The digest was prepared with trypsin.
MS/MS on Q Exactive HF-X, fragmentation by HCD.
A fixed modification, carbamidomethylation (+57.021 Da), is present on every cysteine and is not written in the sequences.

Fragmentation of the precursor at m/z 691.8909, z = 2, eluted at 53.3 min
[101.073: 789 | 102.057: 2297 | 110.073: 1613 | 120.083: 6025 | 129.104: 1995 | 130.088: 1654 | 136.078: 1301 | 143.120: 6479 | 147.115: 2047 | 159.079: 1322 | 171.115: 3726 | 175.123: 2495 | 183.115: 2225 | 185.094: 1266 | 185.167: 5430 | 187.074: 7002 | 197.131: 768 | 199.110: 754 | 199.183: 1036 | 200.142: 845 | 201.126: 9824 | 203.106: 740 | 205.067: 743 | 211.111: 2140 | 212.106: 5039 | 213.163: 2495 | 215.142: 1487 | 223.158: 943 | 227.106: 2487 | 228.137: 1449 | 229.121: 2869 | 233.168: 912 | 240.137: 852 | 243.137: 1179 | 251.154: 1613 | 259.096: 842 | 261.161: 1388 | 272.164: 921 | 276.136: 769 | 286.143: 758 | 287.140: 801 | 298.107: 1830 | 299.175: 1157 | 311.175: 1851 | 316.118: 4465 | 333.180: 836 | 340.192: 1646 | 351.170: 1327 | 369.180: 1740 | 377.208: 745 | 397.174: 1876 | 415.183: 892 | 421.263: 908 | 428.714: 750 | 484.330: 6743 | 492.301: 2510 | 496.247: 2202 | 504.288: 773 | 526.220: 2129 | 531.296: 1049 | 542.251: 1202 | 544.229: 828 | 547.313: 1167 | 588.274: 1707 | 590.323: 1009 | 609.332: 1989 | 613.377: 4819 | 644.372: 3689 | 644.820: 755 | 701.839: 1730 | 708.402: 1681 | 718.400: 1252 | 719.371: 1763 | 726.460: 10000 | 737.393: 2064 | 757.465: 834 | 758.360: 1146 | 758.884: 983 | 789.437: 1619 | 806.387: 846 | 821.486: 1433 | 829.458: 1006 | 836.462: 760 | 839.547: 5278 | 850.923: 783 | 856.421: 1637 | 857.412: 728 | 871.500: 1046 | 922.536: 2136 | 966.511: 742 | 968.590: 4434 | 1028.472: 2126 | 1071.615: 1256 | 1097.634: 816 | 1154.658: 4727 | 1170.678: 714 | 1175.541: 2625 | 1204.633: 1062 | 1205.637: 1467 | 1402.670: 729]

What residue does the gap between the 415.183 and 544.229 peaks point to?
The gap amounts to 129.046; the matching residue is glutamate (E) at residue mass 129.043.

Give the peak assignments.
175.123: y1 +R; 484.330: y4 +PLV; 613.377: y5 +E; 726.460: y6 +I; 839.547: y7 +I; 968.590: y8 +E; 1097.634: y9 +E; 1154.658: y10 +G; 229.121: b2 +EV; 286.143: b3 +G; 415.183: b4 +E; 544.229: b5 +E; 211.111: b2-H2O; 397.174: b4-H2O; 526.220: b5-H2O; 102.057: a1; 201.126: a2; 298.107: internal GEE-H2O; 316.118: internal GEE; 340.192: internal IEP

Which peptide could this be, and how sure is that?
{"EVGEEIIEPLVR": "99%"}
Likely also present: AVTTNALNIFGDHGDVMAAR (3+, m/z 691.69): 171.115: b2; 272.164: b3; 856.421: y8; 1028.472: y10; 1175.541: y11; 1402.670: y13